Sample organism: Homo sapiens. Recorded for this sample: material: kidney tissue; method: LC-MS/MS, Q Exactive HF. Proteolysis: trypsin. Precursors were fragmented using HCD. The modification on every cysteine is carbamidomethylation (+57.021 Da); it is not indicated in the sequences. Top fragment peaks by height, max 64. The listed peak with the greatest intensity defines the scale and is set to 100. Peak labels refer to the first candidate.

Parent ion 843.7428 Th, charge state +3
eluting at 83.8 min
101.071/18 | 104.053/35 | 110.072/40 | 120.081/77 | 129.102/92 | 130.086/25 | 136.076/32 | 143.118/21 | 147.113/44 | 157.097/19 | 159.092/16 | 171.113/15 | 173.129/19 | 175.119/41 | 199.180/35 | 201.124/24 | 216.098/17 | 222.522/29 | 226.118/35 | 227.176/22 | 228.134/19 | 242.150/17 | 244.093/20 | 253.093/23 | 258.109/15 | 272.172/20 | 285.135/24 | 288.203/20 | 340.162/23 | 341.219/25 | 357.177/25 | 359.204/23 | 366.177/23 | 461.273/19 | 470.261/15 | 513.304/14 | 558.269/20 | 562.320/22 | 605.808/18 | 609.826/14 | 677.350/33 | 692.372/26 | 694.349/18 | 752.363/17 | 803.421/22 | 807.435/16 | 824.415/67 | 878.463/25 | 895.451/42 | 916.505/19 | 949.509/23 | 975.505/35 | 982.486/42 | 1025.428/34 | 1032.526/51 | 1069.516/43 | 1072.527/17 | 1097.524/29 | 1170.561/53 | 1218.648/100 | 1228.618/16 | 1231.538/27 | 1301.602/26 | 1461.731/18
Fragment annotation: 147.113 (y1 +K), 461.273 (y4 +SQV), 562.320 (y5 +T), 677.350 (y6 +D), 824.415 (y7 +F), 895.451 (y8 +A), 982.486 (y9 +S), 1069.516 (y10 +S), 1170.561 (y11 +T), 1301.602 (y12 +M), 157.097 (b1 +[Carbamyl]-L), 513.304 (b4 +KDL), 558.269 (b10^2+), 1228.618 (b11 +L), 130.086 (y1-NH3), 1097.524 (b10-H2O), 605.808 (b11-H2O^2+), 129.102 (a1), 101.071 (imm. Q), 104.053 (imm. M), 120.081 (imm. F)
Ranking:
1. [Carbamyl]-LKDLNSQADSLMTSSAFDTSQVK | 99%
Elemental formula: C105H173N29O41S | Precursor error: +0.0 ppm | Explained intensity: 41% | Bond coverage: 13 of 22 | Protein: Spectrin alpha chain, non-erythrocytic 1 (SPTAN1, Q13813) | Protein's organism: Homo sapiens
Apparently also in the isolation window: DHIWSQEEPQNMGPWSFVSPR/3 at m/z 843.05, with 175.119 (y1), 253.093 (b2), 272.172 (y2), 359.204 (y3), 366.177 (b3), 692.372 (y6), 975.505 (y8), 1025.428 (b8), 1032.526 (y9)